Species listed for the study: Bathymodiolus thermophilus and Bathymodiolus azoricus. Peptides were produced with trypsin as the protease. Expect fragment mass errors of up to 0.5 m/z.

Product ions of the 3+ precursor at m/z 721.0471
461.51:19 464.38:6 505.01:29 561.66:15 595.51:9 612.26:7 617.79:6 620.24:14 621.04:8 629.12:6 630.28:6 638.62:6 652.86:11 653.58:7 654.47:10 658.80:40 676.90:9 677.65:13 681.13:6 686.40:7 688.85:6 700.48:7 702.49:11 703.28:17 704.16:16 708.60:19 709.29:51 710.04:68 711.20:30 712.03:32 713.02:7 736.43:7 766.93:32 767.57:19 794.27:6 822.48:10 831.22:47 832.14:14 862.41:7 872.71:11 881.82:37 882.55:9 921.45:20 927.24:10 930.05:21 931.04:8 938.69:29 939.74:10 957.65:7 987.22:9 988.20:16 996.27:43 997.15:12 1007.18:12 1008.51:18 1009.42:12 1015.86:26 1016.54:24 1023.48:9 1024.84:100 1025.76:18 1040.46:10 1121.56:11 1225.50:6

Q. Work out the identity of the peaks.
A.
921.45	y(8)
461.51	y(8)^2+
1008.51	y(9)
505.01	y(9)^2+
1121.56	y(10)
561.66	y(10)^2+
617.79	y(11)^2+
653.58	y(12)^2+
766.93	y(14)^2+
831.22	y(15)^2+
881.82	y(16)^2+
938.69	y(17)^2+
996.27	y(18)^2+
1024.84	y(19)^2+
629.12	b(6)
927.24	b(9)
1040.46	b(10)
710.04	y(13)^2+ or y(6)
1009.42	y(9) isotope

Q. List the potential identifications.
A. IGDNTQLNAIISPNYASNKK (very high)